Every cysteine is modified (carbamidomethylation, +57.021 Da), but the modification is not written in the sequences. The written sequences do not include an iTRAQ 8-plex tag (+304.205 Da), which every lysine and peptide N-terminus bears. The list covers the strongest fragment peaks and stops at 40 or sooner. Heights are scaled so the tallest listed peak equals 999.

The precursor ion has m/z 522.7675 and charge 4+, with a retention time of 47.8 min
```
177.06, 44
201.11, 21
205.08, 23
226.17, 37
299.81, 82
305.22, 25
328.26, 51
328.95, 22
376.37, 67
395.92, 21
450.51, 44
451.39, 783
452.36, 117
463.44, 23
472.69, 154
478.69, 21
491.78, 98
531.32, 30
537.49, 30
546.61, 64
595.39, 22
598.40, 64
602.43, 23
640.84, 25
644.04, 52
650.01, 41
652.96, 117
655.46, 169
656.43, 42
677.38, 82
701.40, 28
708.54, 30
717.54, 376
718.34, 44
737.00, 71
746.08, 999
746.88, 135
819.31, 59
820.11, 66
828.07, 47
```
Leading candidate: AEGDIEHM[Oxidation]TEGFK
ID confidence: near certain
Formula: C76[13C]14H142N22[15N]2O30S
Calculated mass: 2087.0455 Da
Precursor mass error: -2.2 ppm
Cleavages seen: 8 of 12
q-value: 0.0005
Order not fixed by the main ion series: E2-D4, E6-M8
Fragment assignments: [(226.17, "y1 2+"), (299.81, "y2 2+"), (328.26, "y3 2+"), (376.37, "b1"), (451.39, "y1"), (452.36, "y1 M+1"), (598.40, "y2"), (602.43, "b8 2+"), (650.01, "y8 2+"), (652.96, "b9 2+"), (655.46, "y3"), (656.43, "y3 M+1"), (677.38, "b4"), (717.54, "b10 2+"), (746.08, "b11 2+")]

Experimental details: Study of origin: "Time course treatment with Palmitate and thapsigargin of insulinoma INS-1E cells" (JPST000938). Origin (species): Rattus rattus. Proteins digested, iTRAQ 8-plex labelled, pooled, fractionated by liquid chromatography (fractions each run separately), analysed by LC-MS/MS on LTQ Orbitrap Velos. Sample conditions: material: INS-1E insulinoma cells; strain: INS-1E. Protein digestion was performed with trypsin. The instrument in this experiment was LTQ Orbitrap Velos; ions were fragmented by CID. Fragment masses are of low resolution, good to about 0.5 m/z.